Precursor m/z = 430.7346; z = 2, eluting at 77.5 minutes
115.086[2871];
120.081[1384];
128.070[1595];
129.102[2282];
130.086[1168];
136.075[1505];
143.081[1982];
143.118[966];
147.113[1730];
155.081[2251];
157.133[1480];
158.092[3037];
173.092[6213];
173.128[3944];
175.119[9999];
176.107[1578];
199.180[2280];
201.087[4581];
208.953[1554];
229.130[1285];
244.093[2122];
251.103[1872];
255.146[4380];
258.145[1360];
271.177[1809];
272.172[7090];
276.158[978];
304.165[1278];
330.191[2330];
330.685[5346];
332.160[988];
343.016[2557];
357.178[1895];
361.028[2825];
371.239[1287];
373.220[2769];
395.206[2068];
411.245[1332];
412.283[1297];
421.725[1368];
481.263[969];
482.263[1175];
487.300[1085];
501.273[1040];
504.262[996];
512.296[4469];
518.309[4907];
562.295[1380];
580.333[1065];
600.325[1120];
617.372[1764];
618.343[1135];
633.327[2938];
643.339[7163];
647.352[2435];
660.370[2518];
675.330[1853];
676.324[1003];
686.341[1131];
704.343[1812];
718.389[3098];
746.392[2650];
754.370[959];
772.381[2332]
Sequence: AAAEFVPR [99%]
Monoisotopic mass: 859.4552 Da | Bonds covered: 6 of 7 | From protein: Uncharacterized protein Rv2212 (Rv2212, P9WMU7) | Stretches of unproven order: none
What each peak is:
mz,ion
115.09,a2
120.08,Imm-F
143.08,b2
158.09,y1-NH3
175.12,y1
255.15,y2-NH3
272.17,y2
371.24,y3
421.73,prec-H2O++
518.31,y4
647.35,y5
718.39,y6

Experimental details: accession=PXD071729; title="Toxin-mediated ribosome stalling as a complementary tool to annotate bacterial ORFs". Origin (species): Mycobacterium tuberculosis H37Rv. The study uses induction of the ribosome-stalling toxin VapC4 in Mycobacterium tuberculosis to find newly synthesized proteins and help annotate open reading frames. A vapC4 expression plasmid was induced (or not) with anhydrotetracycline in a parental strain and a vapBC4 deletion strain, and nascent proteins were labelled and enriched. Protein digestion was performed with trypsin. MS instrument: Orbitrap Eclipse.